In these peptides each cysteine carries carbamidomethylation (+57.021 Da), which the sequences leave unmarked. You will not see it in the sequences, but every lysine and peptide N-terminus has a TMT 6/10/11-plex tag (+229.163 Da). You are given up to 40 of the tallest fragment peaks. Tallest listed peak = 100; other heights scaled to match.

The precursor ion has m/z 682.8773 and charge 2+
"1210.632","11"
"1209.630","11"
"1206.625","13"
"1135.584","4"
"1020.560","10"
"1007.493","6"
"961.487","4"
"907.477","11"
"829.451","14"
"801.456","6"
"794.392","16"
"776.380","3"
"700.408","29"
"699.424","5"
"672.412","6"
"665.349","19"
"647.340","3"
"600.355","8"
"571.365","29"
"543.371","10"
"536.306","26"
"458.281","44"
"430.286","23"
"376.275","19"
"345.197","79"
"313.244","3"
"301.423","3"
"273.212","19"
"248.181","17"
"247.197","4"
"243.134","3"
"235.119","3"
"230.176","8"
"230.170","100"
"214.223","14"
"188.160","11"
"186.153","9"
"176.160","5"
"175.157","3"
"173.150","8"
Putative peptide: DLLEECK
ID confidence: firm
Molecular formula: C53[13C]8H103N11[15N]2O19S
Matched intensity: 73%
Bonds covered: 6 of 6
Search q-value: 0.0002
From protein: Ubiquitin carboxyl-terminal hydrolase 7 (Usp7, Q6A4J8)
Observed mass: 1363.740 Da
Residues whose order the peaks leave open: none
Matched peaks:
  230.17 intact tag
  243.13 int. LE
  345.20 b1
  376.28 y1
  430.29 a2
  458.28 b2
  536.31 y2
  543.37 a3
  571.37 b3
  647.34 y3-H2O
  665.35 y3
  672.41 a4
  700.41 b4
  776.38 y4-H2O
  794.39 y4
  801.46 a5
  829.45 b5
  907.48 y5
  1020.56 y6

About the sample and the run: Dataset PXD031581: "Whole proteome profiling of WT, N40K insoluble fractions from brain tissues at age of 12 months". organism=Mus musculus. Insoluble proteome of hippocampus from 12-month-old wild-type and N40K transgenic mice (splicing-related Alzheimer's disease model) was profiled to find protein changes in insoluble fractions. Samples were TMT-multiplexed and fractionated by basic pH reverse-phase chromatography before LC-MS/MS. Experimental condition: run type: fraction series; material: hippocampus; time: 12 months of age; extract: RIPA-insoluble fraction (8 M urea, 2% SDS); tmt mix: wild type and N40K transgenic; fraction: 30. Enzyme used for proteolysis: trypsin. The measurements used Q Exactive HF as the mass spectrometer and HCD for fragmentation.